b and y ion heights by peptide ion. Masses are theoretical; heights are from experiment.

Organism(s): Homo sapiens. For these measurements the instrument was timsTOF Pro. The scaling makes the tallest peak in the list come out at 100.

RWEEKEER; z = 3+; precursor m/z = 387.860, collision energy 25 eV
BEGIN PEAKS
[433.2041, 100] <y3>
[343.1877, 51] <b2>
[472.2303, 44] <b3>
[729.3679, 32] <b5>
[281.1532, 28] <y4++>
[690.3417, 20] <y5>
[601.2729, 19] <b4>
[561.2991, 18] <y4>
[304.1616, 16] <y2>
[819.3843, 12] <y6>
END PEAKS

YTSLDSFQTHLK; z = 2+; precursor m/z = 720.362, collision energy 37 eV
BEGIN PEAKS
[975.4894, 100] <y8>
[265.1183, 79] <b2>
[626.3621, 78] <y5>
[773.4305, 73] <y6>
[1088.5735, 70] <y9>
[498.3035, 63] <y4>
[580.2613, 55] <b5>
[1175.6055, 52] <y10>
[260.1969, 40] <y2>
[1180.5270, 36] <b10>
[860.4625, 18] <y7>
END PEAKS

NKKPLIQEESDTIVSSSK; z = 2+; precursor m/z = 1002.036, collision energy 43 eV
BEGIN PEAKS
[1181.5532, 100] <y11>
[408.2089, 93] <y4>
[371.2401, 90] <b3>
[581.3770, 82] <b5>
[694.4610, 75] <b6>
[1422.6958, 54] <y13>
[507.2773, 48] <y5>
[923.4680, 38] <y9>
[721.4091, 35] <y7>
[1309.6118, 32] <y12>
[822.5196, 26] <b7>
[1282.6637, 26] <b11>
[1052.5106, 13] <y10>
END PEAKS

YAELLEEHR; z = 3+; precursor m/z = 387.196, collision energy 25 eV
BEGIN PEAKS
[570.2631, 100] <y4>
[683.3471, 65] <y5>
[312.1779, 43] <y2>
[441.2205, 25] <y3>
[796.4312, 21] <y6>
[364.1503, 12] <b3>
[925.4738, 7] <y7>
[493.2349, 3] <b8++>
END PEAKS

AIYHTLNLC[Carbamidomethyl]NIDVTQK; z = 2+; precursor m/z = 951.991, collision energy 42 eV
BEGIN PEAKS
[699.3824, 100] <b6>
[475.2875, 99] <y4>
[376.2191, 67] <y3>
[485.2507, 50] <b4>
[275.1714, 45] <y2>
[1317.6831, 43] <y11>
[586.2984, 41] <b5>
[1428.6940, 39] <b12>
[977.4720, 34] <y8>
[1086.5400, 33] <b9>
[817.4414, 32] <y7>
[1090.5562, 30] <y9>
[1313.6671, 28] <b11>
[813.4254, 26] <b7>
[926.5094, 26] <b8>
[703.3985, 25] <y6>
[1204.5990, 24] <y10>
[590.3144, 22] <y5>
[1555.7897, 19] <y13>
[1200.5830, 15] <b10>
[1418.7308, 15] <y12>
[1628.8101, 13] <b14>
[1527.7625, 7] <b13>
END PEAKS

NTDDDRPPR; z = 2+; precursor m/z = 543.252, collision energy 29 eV
BEGIN PEAKS
[369.2245, 100] <y3>
[216.0979, 81] <b2>
[561.1787, 54] <b5>
[525.3256, 52] <y4>
[446.1518, 45] <b4>
[717.2798, 42] <b6>
[272.1717, 31] <y2>
[870.4064, 23] <y7>
[911.3854, 9] <b8>
[755.3795, 8] <y6>
END PEAKS

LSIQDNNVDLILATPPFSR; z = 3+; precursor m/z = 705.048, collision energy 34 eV
BEGIN PEAKS
[603.3250, 100] <y5>
[775.4097, 46] <y7>
[704.3726, 31] <y6>
[888.4938, 19] <y8>
[506.2722, 17] <y4>
[302.1661, 15] <y5++>
[671.3359, 14] <b6>
[409.2194, 14] <y3>
[999.4742, 12] <b9>
[442.2660, 11] <b4>
[314.2074, 10] <b3>
[1112.5582, 9] <b10>
[884.4472, 5] <b8>
[1229.6888, 5] <y11>
[785.3788, 5] <b7>
[557.2930, 5] <b5>
[1001.5778, 5] <y9>
[1225.6423, 2] <b11>
END PEAKS

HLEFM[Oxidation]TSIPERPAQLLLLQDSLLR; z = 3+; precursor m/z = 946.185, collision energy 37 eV
BEGIN PEAKS
[931.5466, 100] <y16++>
[940.4904, 100] <b16++>
[251.1503, 95] <b2>
[488.3191, 75] <y4>
[1293.7017, 70] <y22++>
[674.2966, 60] <b5>
[740.4483, 60] <y13++>
[1053.5745, 53] <b18++>
[527.2612, 51] <b4>
[1229.1803, 47] <y21++>
[1031.6046, 38] <y18++>
[975.4604, 37] <b8>
[1082.1284, 35] <y19++>
[818.4988, 33] <y14++>
[731.4046, 31] <y6>
[775.3444, 27] <b6>
[862.3763, 27] <b7>
[380.1928, 16] <b3>
[401.2871, 12] <y3>
END PEAKS

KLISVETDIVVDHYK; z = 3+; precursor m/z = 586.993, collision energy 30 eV
BEGIN PEAKS
[661.3304, 100] <y5>
[447.2350, 91] <y3>
[886.4880, 75] <b8>
[760.3988, 68] <y6>
[670.4134, 52] <b6>
[562.2620, 51] <y4>
[442.3024, 43] <b4>
[702.8539, 36] <y12++>
[310.1761, 35] <y2>
[500.2897, 35] <b9++>
[873.4829, 33] <y7>
[494.7585, 33] <y8++>
[541.3708, 31] <b5>
[380.7030, 24] <y6++>
[1089.5575, 24] <y9>
[815.9380, 22] <y14++>
[355.2704, 16] <b3>
[988.5098, 16] <y8>
[999.5721, 13] <b9>
[659.3379, 11] <y11++>
[1218.6001, 9] <y10>
[545.2824, 8] <y9++>
[771.4611, 4] <b7>
END PEAKS

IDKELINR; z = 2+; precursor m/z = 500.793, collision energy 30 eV
BEGIN PEAKS
[644.3726, 100] <y5>
[515.3300, 46] <y4>
[887.4945, 25] <y7>
[772.4676, 25] <y6>
[402.2459, 21] <y3>
[486.2558, 14] <b4>
[599.3399, 8] <b5>
[289.1619, 5] <y2>
[357.2133, 5] <b3>
END PEAKS

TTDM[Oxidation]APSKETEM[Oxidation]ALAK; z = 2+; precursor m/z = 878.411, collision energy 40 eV
BEGIN PEAKS
[1220.6191, 100] <y11>
[218.1499, 79] <y2>
[536.2021, 50] <b5>
[465.1650, 36] <b4>
[549.3065, 36] <y5>
[1207.5148, 12] <b11>
[908.4393, 10] <y8>
END PEAKS

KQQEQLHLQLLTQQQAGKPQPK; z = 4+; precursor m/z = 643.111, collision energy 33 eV
BEGIN PEAKS
[244.1656, 100] <y2>
[469.2769, 91] <y4>
[567.3067, 85] <b9++>
[623.8488, 85] <b10++>
[853.4890, 85] <y8>
[680.3908, 68] <b11++>
[654.3933, 62] <y6>
[782.9439, 62] <y14++>
[446.7354, 53] <b7++>
[503.2774, 53] <b8++>
[257.1608, 42] <b2>
[730.9146, 40] <b12++>
[299.1896, 37] <y5++>
[642.3206, 37] <b5>
[794.9439, 37] <b13++>
[725.4305, 37] <y7>
[662.3726, 34] <y12++>
[1028.5868, 34] <y18++>
[491.2774, 33] <y9++>
[1109.6062, 32] <y10>
[987.0318, 30] <b17++>
[718.9146, 30] <y13++>
[858.9732, 27] <b14++>
[597.3719, 22] <y5>
[839.4860, 19] <y15++>
[514.2620, 19] <b4>
[755.4046, 17] <b6>
[892.4636, 13] <b7>
[1210.6538, 13] <y11>
[981.5476, 12] <y9>
[1005.5476, 8] <b8>
[385.2194, 6] <b3>
[605.8306, 6] <y11++>
END PEAKS

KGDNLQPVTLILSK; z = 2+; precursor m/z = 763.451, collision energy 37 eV
BEGIN PEAKS
[870.5659, 100] <y8>
[347.2289, 95] <y3>
[528.2776, 92] <b5>
[674.4447, 84] <y6>
[852.4574, 76] <b8>
[415.1936, 71] <b4>
[1225.7515, 53] <y11>
[656.3362, 48] <b6>
END PEAKS

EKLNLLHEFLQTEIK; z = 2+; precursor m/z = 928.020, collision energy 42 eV
BEGIN PEAKS
[260.1969, 100] <y2>
[711.4399, 95] <b6>
[389.2395, 85] <y3>
[371.2289, 84] <b3>
[490.2871, 62] <y4>
[485.2718, 59] <b4>
[1257.6837, 57] <y10>
[731.4298, 48] <y6>
[848.4988, 48] <b7>
[598.3559, 47] <b5>
[1007.5408, 47] <y8>
[258.1448, 46] <b2>
[977.5414, 34] <b8>
[618.3457, 28] <y5>
[1124.6099, 23] <b9>
[878.4982, 22] <y7>
[1484.8108, 22] <y12>
[1144.5997, 11] <y9>
END PEAKS